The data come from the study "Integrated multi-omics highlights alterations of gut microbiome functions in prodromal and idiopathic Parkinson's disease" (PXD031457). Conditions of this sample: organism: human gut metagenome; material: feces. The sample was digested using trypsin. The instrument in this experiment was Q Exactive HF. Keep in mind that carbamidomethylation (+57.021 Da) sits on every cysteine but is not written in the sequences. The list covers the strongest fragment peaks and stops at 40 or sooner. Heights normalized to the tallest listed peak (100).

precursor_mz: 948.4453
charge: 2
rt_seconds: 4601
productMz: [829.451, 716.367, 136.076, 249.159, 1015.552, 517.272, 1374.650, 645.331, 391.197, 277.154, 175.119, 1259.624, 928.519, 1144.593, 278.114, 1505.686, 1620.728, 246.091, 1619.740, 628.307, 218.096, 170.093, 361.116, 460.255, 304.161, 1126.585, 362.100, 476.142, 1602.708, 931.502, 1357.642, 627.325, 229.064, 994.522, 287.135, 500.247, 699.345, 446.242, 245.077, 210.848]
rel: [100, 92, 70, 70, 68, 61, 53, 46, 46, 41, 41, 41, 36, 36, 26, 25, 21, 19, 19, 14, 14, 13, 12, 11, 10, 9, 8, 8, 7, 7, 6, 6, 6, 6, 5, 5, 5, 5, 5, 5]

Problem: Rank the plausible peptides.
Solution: {"LYNMDDESVLAQGGVER": "99%"}

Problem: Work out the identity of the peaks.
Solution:
136.076	imm. Y
175.119	y1
218.096	internal-NM-28
245.077	internal-DE
246.091	internal-NM
249.159	a2
277.154	b2
278.114	internal-YN
287.135	y2-17
304.161	y2
361.116	internal-NMD
362.100	internal-MDD
391.197	b3
460.255	y4
476.142	internal-NMDD
500.247	y5-17
517.272	y5
627.325	y6-18
628.307	y6-17
645.331	y6
699.345	y7-17
716.367	y7
829.451	y8
928.519	y9
1015.552	y10
1126.585	y11-18
1144.593	y11
1259.624	y12
1374.650	y13
1505.686	y14
1602.708	y15-17
1619.740	y15

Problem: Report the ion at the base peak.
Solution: m/z 829.451 corresponds to y8, i.e. the last 8 residues (LAQGGVER), charge 1+.

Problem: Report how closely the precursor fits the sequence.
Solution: The deviation from the calculated m/z of 948.4438 is +1.6 ppm.

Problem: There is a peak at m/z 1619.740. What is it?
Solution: Identity of m/z 1619.740: y15 - the last 15 residues (NMDDESVLAQGGVER), charge 1+.